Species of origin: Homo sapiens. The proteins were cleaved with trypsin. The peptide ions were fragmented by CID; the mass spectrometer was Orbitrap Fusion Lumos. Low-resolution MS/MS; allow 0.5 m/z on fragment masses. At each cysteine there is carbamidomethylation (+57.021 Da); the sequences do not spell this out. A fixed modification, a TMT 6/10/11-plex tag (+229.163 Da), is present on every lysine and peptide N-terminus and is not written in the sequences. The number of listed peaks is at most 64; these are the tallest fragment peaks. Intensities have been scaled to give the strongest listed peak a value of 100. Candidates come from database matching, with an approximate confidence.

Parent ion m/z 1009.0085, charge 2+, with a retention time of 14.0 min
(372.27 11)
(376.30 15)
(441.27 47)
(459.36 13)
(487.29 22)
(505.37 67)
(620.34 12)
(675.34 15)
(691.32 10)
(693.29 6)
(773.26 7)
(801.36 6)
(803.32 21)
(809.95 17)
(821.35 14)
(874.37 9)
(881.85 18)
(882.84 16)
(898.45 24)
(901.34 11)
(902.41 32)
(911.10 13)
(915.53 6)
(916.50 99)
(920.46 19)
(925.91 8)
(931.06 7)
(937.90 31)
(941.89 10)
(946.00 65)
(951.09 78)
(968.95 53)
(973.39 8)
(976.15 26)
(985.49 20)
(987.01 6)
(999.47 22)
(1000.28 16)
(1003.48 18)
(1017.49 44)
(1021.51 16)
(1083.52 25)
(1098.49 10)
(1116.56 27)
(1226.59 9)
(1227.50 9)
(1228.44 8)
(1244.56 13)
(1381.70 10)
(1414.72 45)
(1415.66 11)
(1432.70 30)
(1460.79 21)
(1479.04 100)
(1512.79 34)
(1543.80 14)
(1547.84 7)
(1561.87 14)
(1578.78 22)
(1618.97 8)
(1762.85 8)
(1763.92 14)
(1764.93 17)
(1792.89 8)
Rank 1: AAS(ph)PHQVTPQADEK - very strong
PTMs: phosphorylation on S3
Formula: C78[13C]8H140N21[15N]2O30P
Mass error: -2.9 ppm
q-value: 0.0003
Protein: Histone-lysine N-methyltransferase, H3 lysine-36 specific (NSD1, Q96L73)
Protein's organism: Homo sapiens
Order not shown by the fragments: A1-A2, P9-Q10
Peak identities: y11 = 1479.04; y6 = 916.50; y2 = 505.37; b3-H3PO4 = 441.27; b12-H3PO4 = 1414.72; y7 = 1017.49; b12 = 1512.79; b7-H3PO4 = 902.41; y8 = 1116.56; b8-H2O = 1083.52; y6-H2O = 898.45; y2-H2O = 487.29; y11-H2O = 1460.79; b6-H3PO4 = 803.32; b8-H3PO4 = 1003.48; y13-H3PO4^2 = 809.95; y1 = 376.30; b5-H3PO4 = 675.34; b13-H3PO4 = 1543.80; y9 = 1244.56; y3 = 620.34; b2 = 372.27; b12-H3PO4 M+1 = 1415.66; b6 = 901.34; y4 = 691.32; y10 = 1381.70; y9-H2O = 1226.59; y9-H2O M+1 = 1227.50; y13-H3PO4 = 1618.97; y12-H3PO4 = 1547.84; b5 = 773.26; y5-H2O = 801.36